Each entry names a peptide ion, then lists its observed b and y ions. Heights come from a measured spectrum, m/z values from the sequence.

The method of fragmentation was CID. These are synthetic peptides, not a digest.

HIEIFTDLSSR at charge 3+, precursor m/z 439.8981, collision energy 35
m/z 1056.536, rel_int 1, label b9
m/z 969.504, rel_int 1, label b8
m/z 938.494, rel_int 1, label y8
m/z 856.420, rel_int 15, label b7
m/z 825.410, rel_int 1, label y7
m/z 741.393, rel_int 6, label b6
m/z 678.342, rel_int 18, label y6
m/z 640.345, rel_int 27, label b5
m/z 577.294, rel_int 18, label y5
m/z 572.288, rel_int 6, label b10(2+)
m/z 528.772, rel_int 100, label b9(2+)
m/z 493.277, rel_int 16, label b4
m/z 485.256, rel_int 49, label b8(2+)
m/z 469.751, rel_int 1, label y8(2+)
m/z 462.267, rel_int 24, label y4
m/z 428.714, rel_int 37, label b7(2+)
m/z 413.209, rel_int 13, label y7(2+)
m/z 380.193, rel_int 5, label b3
m/z 371.200, rel_int 26, label b6(2+)
m/z 349.183, rel_int 46, label y3
m/z 339.674, rel_int 32, label y6(2+)
m/z 320.676, rel_int 16, label b5(2+)
m/z 289.151, rel_int 9, label y5(2+)
m/z 262.151, rel_int 31, label y2
m/z 251.150, rel_int 4, label b2
m/z 247.142, rel_int 5, label b4(2+)
m/z 231.637, rel_int 3, label y4(2+)
m/z 175.119, rel_int 6, label y1
m/z 175.095, rel_int 6, label y3(2+)
m/z 126.079, rel_int 1, label b2(2+)

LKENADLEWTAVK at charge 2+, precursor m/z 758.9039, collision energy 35
m/z 1403.717, rel_int 1, label y12
m/z 1370.695, rel_int 20, label b12
m/z 1275.622, rel_int 100, label y11
m/z 1271.627, rel_int 14, label b11
m/z 1200.589, rel_int 8, label b10
m/z 1146.579, rel_int 50, label y10
m/z 1099.542, rel_int 10, label b9
m/z 1032.536, rel_int 28, label y9
m/z 961.499, rel_int 47, label y8
m/z 913.463, rel_int 17, label b8
m/z 846.472, rel_int 38, label y7
m/z 784.420, rel_int 8, label b7
m/z 733.388, rel_int 24, label y6
m/z 702.362, rel_int 48, label y12(2+)
m/z 685.851, rel_int 4, label b12(2+)
m/z 671.336, rel_int 21, label b6
m/z 638.314, rel_int 1, label y11(2+)
m/z 636.317, rel_int 6, label b11(2+)
m/z 604.345, rel_int 32, label y5
m/z 600.798, rel_int 2, label b10(2+)
m/z 573.793, rel_int 1, label y10(2+)
m/z 556.309, rel_int 8, label b5
m/z 550.275, rel_int 1, label b9(2+)
m/z 485.272, rel_int 4, label b4
m/z 481.253, rel_int 1, label y8(2+)
m/z 457.235, rel_int 1, label b8(2+)
m/z 423.740, rel_int 1, label y7(2+)
m/z 418.266, rel_int 10, label y4
m/z 371.229, rel_int 13, label b3
m/z 336.172, rel_int 1, label b6(2+)
m/z 317.218, rel_int 5, label y3
m/z 246.181, rel_int 6, label y2
m/z 242.186, rel_int 9, label b2

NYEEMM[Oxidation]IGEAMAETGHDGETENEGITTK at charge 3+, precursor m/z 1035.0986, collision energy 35
m/z 1919.829, rel_int 1, label y18
m/z 1673.649, rel_int 1, label b15
m/z 1616.628, rel_int 24, label b14
m/z 1588.708, rel_int 1, label y15
m/z 1515.580, rel_int 3, label b13
m/z 1495.123, rel_int 1, label y27(2+)
m/z 1430.639, rel_int 1, label y13
m/z 1386.537, rel_int 2, label b12
m/z 1378.044, rel_int 2, label b25(2+)
m/z 1349.070, rel_int 55, label y25(2+)
m/z 1315.500, rel_int 3, label b11
m/z 1293.580, rel_int 3, label y12
m/z 1284.549, rel_int 55, label y24(2+)
m/z 1228.470, rel_int 2, label b22(2+)
m/z 1219.028, rel_int 40, label y23(2+)
m/z 1184.460, rel_int 2, label b10
m/z 1178.554, rel_int 9, label y11
m/z 1145.511, rel_int 32, label y22(2+)
m/z 1113.423, rel_int 2, label b9
m/z 1088.969, rel_int 100, label y21(2+)
m/z 1060.458, rel_int 13, label y20(2+)
m/z 995.937, rel_int 29, label y19(2+)
m/z 992.490, rel_int 12, label y9
m/z 991.882, rel_int 12, label b18(2+)
m/z 984.380, rel_int 7, label b8
m/z 963.371, rel_int 8, label b17(2+)
m/z 927.359, rel_int 18, label b7
m/z 905.858, rel_int 5, label b16(2+)
m/z 894.898, rel_int 17, label y17(2+)
m/z 891.442, rel_int 5, label y8
m/z 859.379, rel_int 13, label y16(2+)
m/z 814.275, rel_int 13, label b6
m/z 794.858, rel_int 10, label y15(2+)
m/z 762.399, rel_int 4, label y7
m/z 744.334, rel_int 7, label y14(2+)
m/z 715.823, rel_int 6, label y13(2+)
m/z 667.239, rel_int 3, label b5
m/z 648.356, rel_int 1, label y6
m/z 647.294, rel_int 1, label y12(2+)
m/z 561.270, rel_int 2, label y10(2+)
m/z 536.199, rel_int 6, label b4
m/z 519.314, rel_int 5, label y5
m/z 462.292, rel_int 1, label y4
m/z 446.225, rel_int 1, label y8(2+)
m/z 407.156, rel_int 5, label b3
m/z 381.703, rel_int 1, label y7(2+)
m/z 349.208, rel_int 2, label y3

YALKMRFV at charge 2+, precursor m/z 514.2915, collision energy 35
m/z 910.497, rel_int 3, label b7
m/z 864.512, rel_int 3, label y7
m/z 793.475, rel_int 46, label y6
m/z 763.428, rel_int 6, label b6
m/z 680.391, rel_int 67, label y5
m/z 607.327, rel_int 5, label b5
m/z 552.296, rel_int 100, label y4
m/z 476.287, rel_int 3, label b4
m/z 455.752, rel_int 29, label b7(2+)
m/z 432.760, rel_int 41, label y7(2+)
m/z 421.256, rel_int 18, label y3
m/z 397.241, rel_int 89, label y6(2+)
m/z 382.218, rel_int 13, label b6(2+)
m/z 348.192, rel_int 12, label b3
m/z 340.699, rel_int 11, label y5(2+)
m/z 304.167, rel_int 1, label b5(2+)
m/z 265.155, rel_int 6, label y2
m/z 238.647, rel_int 1, label b4(2+)
m/z 235.108, rel_int 40, label b2

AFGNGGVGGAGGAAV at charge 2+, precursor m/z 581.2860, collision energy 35
m/z 1090.528, rel_int 1, label y14
m/z 1044.486, rel_int 34, label b14
m/z 973.449, rel_int 45, label b13
m/z 943.459, rel_int 2, label y13
m/z 902.411, rel_int 5, label b12
m/z 886.438, rel_int 3, label y12
m/z 845.390, rel_int 6, label b11
m/z 788.369, rel_int 16, label b10
m/z 772.395, rel_int 15, label y11
m/z 717.331, rel_int 3, label b9
m/z 715.373, rel_int 7, label y10
m/z 660.310, rel_int 7, label b8
m/z 658.352, rel_int 9, label y9
m/z 603.289, rel_int 27, label b7
m/z 559.283, rel_int 100, label y8
m/z 504.220, rel_int 8, label b6
m/z 502.262, rel_int 18, label y7
m/z 447.199, rel_int 5, label b5
m/z 445.241, rel_int 9, label y6
m/z 390.177, rel_int 9, label b4
m/z 374.203, rel_int 13, label y5
m/z 317.182, rel_int 3, label y4
m/z 276.134, rel_int 2, label b3
m/z 260.160, rel_int 1, label y3
m/z 219.113, rel_int 2, label b2
m/z 189.123, rel_int 8, label y2

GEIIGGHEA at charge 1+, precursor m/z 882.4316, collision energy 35
m/z 825.410, rel_int 1, label y8
m/z 793.384, rel_int 100, label b8
m/z 696.367, rel_int 19, label y7
m/z 664.341, rel_int 47, label b7
m/z 583.283, rel_int 24, label y6
m/z 527.282, rel_int 1, label b6
m/z 470.261, rel_int 23, label b5
m/z 470.199, rel_int 23, label y5
m/z 413.239, rel_int 7, label b4
m/z 413.178, rel_int 7, label y4
m/z 356.156, rel_int 11, label y3
m/z 300.155, rel_int 1, label b3

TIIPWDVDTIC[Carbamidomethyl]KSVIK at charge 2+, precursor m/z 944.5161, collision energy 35
m/z 1741.919, rel_int 1, label b15
m/z 1673.893, rel_int 1, label y14
m/z 1628.835, rel_int 1, label b14
m/z 1560.809, rel_int 13, label y13
m/z 1529.767, rel_int 1, label b13
m/z 1463.756, rel_int 2, label y12
m/z 1442.735, rel_int 1, label b12
m/z 1314.640, rel_int 1, label b11
m/z 1277.677, rel_int 5, label y11
m/z 1162.650, rel_int 7, label y10
m/z 1154.609, rel_int 2, label b10
m/z 1063.582, rel_int 5, label y9
m/z 1041.525, rel_int 1, label b9
m/z 948.555, rel_int 3, label y8
m/z 871.463, rel_int 4, label b15(2+)
m/z 847.507, rel_int 2, label y7
m/z 837.450, rel_int 25, label y14(2+)
m/z 825.451, rel_int 2, label b7
m/z 780.908, rel_int 100, label y13(2+)
m/z 765.387, rel_int 2, label b13(2+)
m/z 734.423, rel_int 3, label y6
m/z 732.382, rel_int 2, label y12(2+)
m/z 726.382, rel_int 2, label b6
m/z 639.342, rel_int 2, label y11(2+)
m/z 611.355, rel_int 1, label b5
m/z 581.829, rel_int 1, label y10(2+)
m/z 574.392, rel_int 1, label y5
m/z 532.294, rel_int 1, label y9(2+)
m/z 446.297, rel_int 1, label y4
m/z 425.276, rel_int 1, label b4
m/z 359.265, rel_int 1, label y3
m/z 328.223, rel_int 1, label b3

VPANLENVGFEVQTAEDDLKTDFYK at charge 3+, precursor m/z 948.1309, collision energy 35
m/z 1948.917, rel_int 1, label y16
m/z 1928.887, rel_int 1, label b18
m/z 1813.860, rel_int 2, label b17
m/z 1801.849, rel_int 2, label y15
m/z 1698.833, rel_int 2, label b16
m/z 1672.807, rel_int 3, label y14
m/z 1573.738, rel_int 5, label y13
m/z 1569.791, rel_int 1, label b15
m/z 1498.754, rel_int 2, label b14
m/z 1445.679, rel_int 23, label y12
m/z 1397.706, rel_int 4, label b13
m/z 1372.158, rel_int 8, label y24(2+)
m/z 1348.640, rel_int 2, label b24(2+)
m/z 1344.632, rel_int 21, label y11
m/z 1323.632, rel_int 47, label y23(2+)
m/z 1288.114, rel_int 39, label y22(2+)
m/z 1273.595, rel_int 23, label y10
m/z 1269.647, rel_int 15, label b12
m/z 1267.108, rel_int 4, label b23(2+)
m/z 1231.092, rel_int 37, label y21(2+)
m/z 1193.574, rel_int 28, label b22(2+)
m/z 1174.550, rel_int 66, label y20(2+)
m/z 1170.579, rel_int 23, label b11
m/z 1144.552, rel_int 24, label y9
m/z 1136.061, rel_int 1, label b21(2+)
m/z 1110.029, rel_int 46, label y19(2+)
m/z 1085.537, rel_int 1, label b20(2+)
m/z 1053.007, rel_int 24, label y18(2+)
m/z 1041.536, rel_int 9, label b10
m/z 1029.525, rel_int 13, label y8
m/z 1003.473, rel_int 100, label y17(2+)
m/z 974.962, rel_int 12, label y16(2+)
m/z 914.498, rel_int 13, label y7
m/z 901.428, rel_int 8, label y15(2+)
m/z 894.468, rel_int 12, label b9
m/z 837.446, rel_int 30, label b8
m/z 836.907, rel_int 7, label y14(2+)
m/z 801.414, rel_int 12, label y6
m/z 787.373, rel_int 4, label y13(2+)
m/z 738.378, rel_int 18, label b7
m/z 723.343, rel_int 13, label y12(2+)
m/z 673.319, rel_int 26, label y5
m/z 637.301, rel_int 3, label y10(2+)
m/z 624.335, rel_int 7, label b6
m/z 572.271, rel_int 8, label y4
m/z 515.266, rel_int 5, label y8(2+)
m/z 495.293, rel_int 3, label b5
m/z 457.245, rel_int 17, label y3
m/z 401.211, rel_int 1, label y6(2+)
m/z 382.208, rel_int 3, label b4
m/z 337.163, rel_int 1, label y5(2+)
m/z 310.176, rel_int 3, label y2
m/z 268.166, rel_int 1, label b3

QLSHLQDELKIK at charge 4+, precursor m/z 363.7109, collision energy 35
m/z 951.453, rel_int 1, label b8
m/z 873.504, rel_int 1, label y7
m/z 822.410, rel_int 1, label b7
m/z 745.445, rel_int 2, label y6
m/z 707.383, rel_int 1, label b6
m/z 630.419, rel_int 1, label y5
m/z 605.843, rel_int 1, label y10(2+)
m/z 579.325, rel_int 2, label b5
m/z 562.327, rel_int 2, label y9(2+)
m/z 501.376, rel_int 4, label y4
m/z 493.798, rel_int 16, label y8(2+)
m/z 476.230, rel_int 7, label b8(2+)
m/z 466.241, rel_int 5, label b4
m/z 441.926, rel_int 7, label y11(3+)
m/z 437.256, rel_int 7, label y7(2+)
m/z 435.910, rel_int 16, label b11(3+)
m/z 411.709, rel_int 2, label b7(2+)
m/z 404.231, rel_int 100, label y10(3+)
m/z 398.216, rel_int 3, label b10(3+)
m/z 388.292, rel_int 8, label y3
m/z 373.226, rel_int 10, label y6(2+)
m/z 354.195, rel_int 1, label b6(2+)
m/z 329.534, rel_int 21, label y8(3+)
m/z 329.182, rel_int 1, label b3
m/z 315.713, rel_int 8, label y5(2+)
m/z 291.840, rel_int 1, label y7(3+)
m/z 290.166, rel_int 2, label b5(2+)
m/z 260.197, rel_int 10, label y2
m/z 251.192, rel_int 88, label y4(2+)
m/z 249.153, rel_int 1, label y6(3+)
m/z 242.150, rel_int 12, label b2
m/z 233.624, rel_int 2, label b4(2+)
m/z 210.811, rel_int 12, label y5(3+)
m/z 194.650, rel_int 1, label y3(2+)
m/z 167.797, rel_int 1, label y4(3+)
m/z 147.113, rel_int 5, label y1
m/z 130.102, rel_int 4, label y3(3+)

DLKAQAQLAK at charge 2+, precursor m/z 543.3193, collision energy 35
m/z 970.604, rel_int 1, label y9
m/z 939.526, rel_int 5, label b9
m/z 868.489, rel_int 4, label b8
m/z 857.520, rel_int 9, label y8
m/z 755.405, rel_int 3, label b7
m/z 729.425, rel_int 71, label y7
m/z 658.388, rel_int 19, label y6
m/z 627.346, rel_int 2, label b6
m/z 556.309, rel_int 3, label b5
m/z 530.330, rel_int 10, label y5
m/z 485.806, rel_int 100, label y9(2+)
m/z 470.267, rel_int 1, label b9(2+)
m/z 459.293, rel_int 3, label y4
m/z 434.748, rel_int 1, label b8(2+)
m/z 429.264, rel_int 73, label y8(2+)
m/z 428.250, rel_int 10, label b4
m/z 378.206, rel_int 1, label b7(2+)
m/z 365.216, rel_int 1, label y7(2+)
m/z 357.213, rel_int 3, label b3
m/z 331.234, rel_int 4, label y3
m/z 329.698, rel_int 1, label y6(2+)
m/z 314.177, rel_int 1, label b6(2+)
m/z 229.118, rel_int 1, label b2
m/z 218.150, rel_int 3, label y2

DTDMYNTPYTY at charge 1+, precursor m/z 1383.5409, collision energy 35
m/z 1268.514, rel_int 1, label y10
m/z 1202.467, rel_int 62, label b10
m/z 1167.466, rel_int 18, label y9
m/z 1101.419, rel_int 21, label b9
m/z 1052.439, rel_int 6, label y8
m/z 938.356, rel_int 3, label b8
m/z 921.399, rel_int 13, label y7
m/z 841.303, rel_int 100, label b7
m/z 758.336, rel_int 16, label y6
m/z 740.256, rel_int 25, label b6
m/z 644.293, rel_int 23, label y5
m/z 626.213, rel_int 16, label b5
m/z 543.245, rel_int 54, label y4
m/z 463.149, rel_int 3, label b4
m/z 446.192, rel_int 1, label y3